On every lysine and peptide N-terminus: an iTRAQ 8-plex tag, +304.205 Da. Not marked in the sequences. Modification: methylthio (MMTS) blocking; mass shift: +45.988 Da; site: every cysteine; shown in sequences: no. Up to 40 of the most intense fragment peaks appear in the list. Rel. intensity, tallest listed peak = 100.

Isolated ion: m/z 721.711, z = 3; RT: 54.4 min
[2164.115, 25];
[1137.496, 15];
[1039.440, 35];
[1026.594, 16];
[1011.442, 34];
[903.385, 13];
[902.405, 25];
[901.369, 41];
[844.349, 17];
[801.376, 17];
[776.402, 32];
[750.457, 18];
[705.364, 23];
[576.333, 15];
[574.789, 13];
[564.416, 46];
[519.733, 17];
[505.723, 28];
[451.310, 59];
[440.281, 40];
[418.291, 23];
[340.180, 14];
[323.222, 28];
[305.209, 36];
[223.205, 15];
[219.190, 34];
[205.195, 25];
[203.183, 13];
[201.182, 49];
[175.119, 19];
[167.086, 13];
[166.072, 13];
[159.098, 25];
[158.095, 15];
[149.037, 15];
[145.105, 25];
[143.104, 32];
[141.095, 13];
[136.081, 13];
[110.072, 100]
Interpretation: FNECGHVLYADIK
ID confidence: 99%
Could also be: none close
Mods: only the fixed ones | Chemical formula: C83[13C]14H151N23[15N]2O26S2 | Matched intensity: 29% | Bond coverage: 5 of 12 | Organism: Homo sapiens | Measured neutral mass: 2162.111 Da
Matched peaks:
mz,ion
451.310,y1
750.457,y4
1026.594,y6
844.349,b4
901.369,b5
1137.496,b7
110.072,immonium H
305.209,intact tag

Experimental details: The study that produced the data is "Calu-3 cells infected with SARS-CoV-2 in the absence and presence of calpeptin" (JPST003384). The specimen is from Homo sapiens. Sample details: strain: Calu-3; material: cells. Enzyme: trypsin. Instrument | TripleTOF 5600.